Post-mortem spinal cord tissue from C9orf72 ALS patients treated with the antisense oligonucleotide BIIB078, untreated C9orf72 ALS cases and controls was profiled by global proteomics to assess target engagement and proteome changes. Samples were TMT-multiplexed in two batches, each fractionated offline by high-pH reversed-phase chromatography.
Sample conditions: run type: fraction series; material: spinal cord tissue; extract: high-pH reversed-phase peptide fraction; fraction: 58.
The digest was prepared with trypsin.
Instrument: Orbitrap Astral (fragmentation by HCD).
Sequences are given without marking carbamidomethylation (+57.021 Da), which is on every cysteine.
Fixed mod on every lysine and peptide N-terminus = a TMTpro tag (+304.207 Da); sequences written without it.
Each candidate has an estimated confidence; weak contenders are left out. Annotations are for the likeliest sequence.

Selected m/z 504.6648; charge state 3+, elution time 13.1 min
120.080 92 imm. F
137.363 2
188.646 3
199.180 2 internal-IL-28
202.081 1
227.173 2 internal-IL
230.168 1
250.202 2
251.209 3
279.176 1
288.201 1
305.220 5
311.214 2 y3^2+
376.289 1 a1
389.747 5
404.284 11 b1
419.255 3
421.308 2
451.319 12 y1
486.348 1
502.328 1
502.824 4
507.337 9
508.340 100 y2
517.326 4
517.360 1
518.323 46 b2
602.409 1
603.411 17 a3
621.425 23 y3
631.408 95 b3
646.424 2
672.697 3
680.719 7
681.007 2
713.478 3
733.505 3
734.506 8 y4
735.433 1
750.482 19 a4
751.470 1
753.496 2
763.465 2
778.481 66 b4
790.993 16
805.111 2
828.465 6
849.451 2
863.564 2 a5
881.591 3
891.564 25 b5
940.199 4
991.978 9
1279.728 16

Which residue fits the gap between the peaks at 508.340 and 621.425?
Taking the difference yields 113.085, in agreement with leucine or isoleucine (L/I), residue mass 113.084.

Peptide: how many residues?
8 amino acid residues.

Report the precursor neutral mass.
Applying (m/z − 1.00728) × 3 yields 1510.973 Da.

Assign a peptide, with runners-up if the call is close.
VNLFILGK
Probability correct: 99%

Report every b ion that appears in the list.
b1, b2, b3, b4 and b5.

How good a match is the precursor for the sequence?
The deviation from the calculated m/z of 504.6650 is -0.4 ppm.

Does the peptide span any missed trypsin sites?
No site was missed.